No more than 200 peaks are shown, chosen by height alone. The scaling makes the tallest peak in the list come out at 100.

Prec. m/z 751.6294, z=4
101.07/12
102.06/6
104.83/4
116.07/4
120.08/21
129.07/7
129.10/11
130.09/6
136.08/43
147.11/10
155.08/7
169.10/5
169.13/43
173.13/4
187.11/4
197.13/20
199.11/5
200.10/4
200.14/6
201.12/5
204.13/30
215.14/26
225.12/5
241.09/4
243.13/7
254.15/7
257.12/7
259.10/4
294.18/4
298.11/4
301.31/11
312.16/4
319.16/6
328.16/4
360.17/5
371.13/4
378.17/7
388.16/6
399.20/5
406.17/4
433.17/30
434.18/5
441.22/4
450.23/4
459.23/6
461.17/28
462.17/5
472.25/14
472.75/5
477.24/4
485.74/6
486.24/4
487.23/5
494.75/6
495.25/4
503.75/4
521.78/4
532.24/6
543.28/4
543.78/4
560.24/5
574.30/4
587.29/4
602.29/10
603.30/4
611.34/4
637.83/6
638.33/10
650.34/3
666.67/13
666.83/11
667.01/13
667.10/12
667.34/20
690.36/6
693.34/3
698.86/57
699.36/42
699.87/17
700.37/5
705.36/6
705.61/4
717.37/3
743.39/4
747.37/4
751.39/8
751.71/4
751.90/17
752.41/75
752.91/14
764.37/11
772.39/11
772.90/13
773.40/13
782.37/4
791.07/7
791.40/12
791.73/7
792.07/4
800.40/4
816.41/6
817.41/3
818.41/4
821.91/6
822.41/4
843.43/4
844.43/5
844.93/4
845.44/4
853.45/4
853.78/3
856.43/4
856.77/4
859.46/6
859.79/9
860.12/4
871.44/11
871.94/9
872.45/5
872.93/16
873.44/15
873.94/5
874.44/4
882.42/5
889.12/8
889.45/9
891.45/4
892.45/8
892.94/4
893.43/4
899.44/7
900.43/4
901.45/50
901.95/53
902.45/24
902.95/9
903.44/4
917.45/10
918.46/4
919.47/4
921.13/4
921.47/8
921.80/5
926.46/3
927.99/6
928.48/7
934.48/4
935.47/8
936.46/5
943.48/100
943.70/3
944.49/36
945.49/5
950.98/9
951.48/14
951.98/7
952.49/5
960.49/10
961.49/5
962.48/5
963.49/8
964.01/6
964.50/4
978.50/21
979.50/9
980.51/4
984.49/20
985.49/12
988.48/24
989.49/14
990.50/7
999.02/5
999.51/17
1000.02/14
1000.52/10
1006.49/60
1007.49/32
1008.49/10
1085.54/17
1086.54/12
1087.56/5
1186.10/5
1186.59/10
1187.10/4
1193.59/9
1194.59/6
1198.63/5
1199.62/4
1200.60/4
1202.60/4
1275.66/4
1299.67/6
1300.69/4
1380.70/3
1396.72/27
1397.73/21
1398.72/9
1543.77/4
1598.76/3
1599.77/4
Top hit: ELSFGRGSTAPVGGGSFPTITPREPWDGK (99%)
PTMs: none
Calculated mass: 3002.4886 Da
Mass error: -0.0 ppm
Intensity explained: 54%
Bonds covered: 20 of 28
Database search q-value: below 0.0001
Protein match: Protein disulfide-isomerase A6 (Pdia6, Q922R8)
Organism: Mus musculus
Neutral mass: 3002.488 Da
Ions assigned: b10 = 1006.49; y12^2+ = 698.86; y17^2+ isotope = 901.95; y17^2+ = 901.45; internal PV-CO = 169.13; y12^2+ isotope = 699.36; b10 isotope = 1007.49; y2 = 204.13; y12 = 1396.72; a2 = 215.14; b10-H2O = 988.48; y17^2+ 2nd isotope = 902.45; imm(F) = 120.08; a10 = 978.50; y12 isotope = 1397.73; internal PV = 197.13; y19^3+ 2nd isotope = 667.34; y8 = 984.49; y12^2+ 2nd isotope = 699.87; y9 = 1085.54; y19^2+ = 999.51; y16^2+ = 872.93; y16^2+ isotope = 873.44; b10-H2O isotope = 989.49; y19^2+ isotope = 1000.02; b20-NH3^2+ = 951.48; y19^3+ = 666.67; y13^2+ isotope = 772.90; y13^2+ 2nd isotope = 773.40; y19^3+ isotope = 667.01; y8 isotope = 985.49; y9 isotope = 1086.54; y13^2+ = 772.39; y1-H2O = 129.10; y5 = 602.29; y19^2+ 2nd isotope = 1000.52; b10 2nd isotope = 1008.49; b9-H2O = 917.45; y1 = 147.11; y12 2nd isotope = 1398.72; y18^2+ = 950.98; a10 isotope = 979.50; y17^2+ 3rd isotope = 902.95; y17-H2O^2+ = 892.45; b9 = 935.47; y27^3+ isotope = 921.47; b2 = 243.13; b10-H2O 2nd isotope = 990.50; b20-NH3^2+ isotope = 951.98; internal PVG = 254.15; a1 = 102.06; y3 = 319.16; b6 = 690.36; y11 = 1299.67; b10-H2O^2+ = 494.75; b4-H2O = 459.23; y1-NH3 = 130.09; y27^3+ 2nd isotope = 921.80; y15^2+ = 844.43; y16^2+ 2nd isotope = 873.94; b2-H2O = 225.12; internal PT = 199.11; internal LS = 201.12; y4-H2O = 487.23; y10 = 1198.63; b20-NH3^2+ 2nd isotope = 952.49; y12^2+ 3rd isotope = 700.37; internal AP = 169.10; y9^2+ = 543.28; y16^2+ 3rd isotope = 874.44; y15^2+ isotope = 844.93; y2-NH3 = 187.11; b3-H2O = 312.16; b10^2+ = 503.75; internal GGGS = 259.10; y27^3+ = 921.13; a10 2nd isotope = 980.51; y15^2+ 2nd isotope = 845.44; internal LS-CO = 173.13; y9^2+ isotope = 543.78; b10-H2O^2+ isotope = 495.25; b12 = 1202.60; b7 = 747.37; b4 = 477.24; y5 isotope = 603.30; y11^2+ = 650.34

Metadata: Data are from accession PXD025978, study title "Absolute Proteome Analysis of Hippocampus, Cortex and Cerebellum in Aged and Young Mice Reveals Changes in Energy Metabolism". The sample was sourced from Mus musculus. Digestion of the proteins employed trypsin. Instrument: Q Exactive HF (fragmentation by HCD).